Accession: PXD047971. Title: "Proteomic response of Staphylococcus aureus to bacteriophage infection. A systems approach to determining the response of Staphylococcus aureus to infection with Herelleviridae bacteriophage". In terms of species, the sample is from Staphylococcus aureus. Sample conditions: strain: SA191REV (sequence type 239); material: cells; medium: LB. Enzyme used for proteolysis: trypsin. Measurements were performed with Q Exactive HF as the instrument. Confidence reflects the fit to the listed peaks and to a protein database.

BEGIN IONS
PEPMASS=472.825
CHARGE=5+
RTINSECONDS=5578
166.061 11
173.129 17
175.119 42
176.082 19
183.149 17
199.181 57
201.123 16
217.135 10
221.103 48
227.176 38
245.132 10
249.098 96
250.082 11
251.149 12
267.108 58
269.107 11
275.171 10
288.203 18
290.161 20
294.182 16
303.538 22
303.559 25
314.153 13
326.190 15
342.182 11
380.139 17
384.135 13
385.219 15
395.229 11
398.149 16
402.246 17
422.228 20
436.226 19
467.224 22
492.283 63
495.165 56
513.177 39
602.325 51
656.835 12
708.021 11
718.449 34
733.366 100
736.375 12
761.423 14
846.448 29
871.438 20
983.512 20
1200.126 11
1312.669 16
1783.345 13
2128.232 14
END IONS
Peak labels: {"y_1+": 175.119, "y_2+": 288.203, "y_3+": 402.246, "y_5+": 602.325, "y_6+": 733.366, "y_7+": 846.448, "y_8+": 983.512, "y_11+": 1312.669, "y_11++": 656.835, "b_2+": 267.108, "b_3+": 398.149, "b_4+": 513.177, "y_3-NH3+": 385.219, "b_2-H2O+": 249.098, "b_3-H2O+": 380.139, "b_4-H2O+": 495.165, "internal SL-CO": 173.129, "internal SL": 201.123, "internal LM-CO": 217.135, "internal LM": 245.132, "internal LH": 251.149, "internal HM": 269.107, "internal HMD": 384.135, "internal HSLE": 467.224}
Call: EHMDMPGLHSLEHLMAENIR
Confidence in the match: firm, 99%
Intensity explained: 55%
Cleavages seen: 11 of 19
Neutral mass: 2359.089 Da
Residues the ladder does not order: E1-H2, M5-H9, S10-E12, A16-E17